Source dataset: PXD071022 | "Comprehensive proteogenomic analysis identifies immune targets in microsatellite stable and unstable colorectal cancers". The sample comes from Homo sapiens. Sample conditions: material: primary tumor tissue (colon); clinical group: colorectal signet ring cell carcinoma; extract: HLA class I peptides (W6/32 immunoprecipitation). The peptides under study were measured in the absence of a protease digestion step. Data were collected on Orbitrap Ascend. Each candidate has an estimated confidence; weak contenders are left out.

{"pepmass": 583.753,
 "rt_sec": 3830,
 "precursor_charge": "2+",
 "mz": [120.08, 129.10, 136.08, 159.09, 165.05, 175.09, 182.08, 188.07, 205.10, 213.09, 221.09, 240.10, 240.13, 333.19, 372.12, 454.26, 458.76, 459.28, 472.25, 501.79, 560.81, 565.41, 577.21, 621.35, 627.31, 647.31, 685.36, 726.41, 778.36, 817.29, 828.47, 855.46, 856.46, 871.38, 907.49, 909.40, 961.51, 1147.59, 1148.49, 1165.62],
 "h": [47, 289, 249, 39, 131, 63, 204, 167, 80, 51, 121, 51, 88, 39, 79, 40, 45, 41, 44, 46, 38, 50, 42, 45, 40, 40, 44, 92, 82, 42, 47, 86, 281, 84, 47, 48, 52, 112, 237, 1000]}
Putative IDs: {"QEMMENAKW": "90%"}
Elemental formula: C49H75N13O16S2
Monoisotopic mass: 1165.4896 Da
Intensity explained: 11%
Backbone bonds with an ion: 5 of 8
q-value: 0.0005
Source protein: Pre-mRNA-splicing factor CWC25 homolog (CWC25, Q9NXE8)
Protein positions: 346-354
Protein's organism: Homo sapiens
Neutral mass: 1165.491 Da
Order taken from the database: Q1-E2, E5-A7
Marked peaks:
immonium W: 159.09
y1: 205.10
b2-18: 240.10
y2: 333.19
b3-17: 372.12
y5: 647.31
y6: 778.36
b7-17: 817.29
y7: 909.40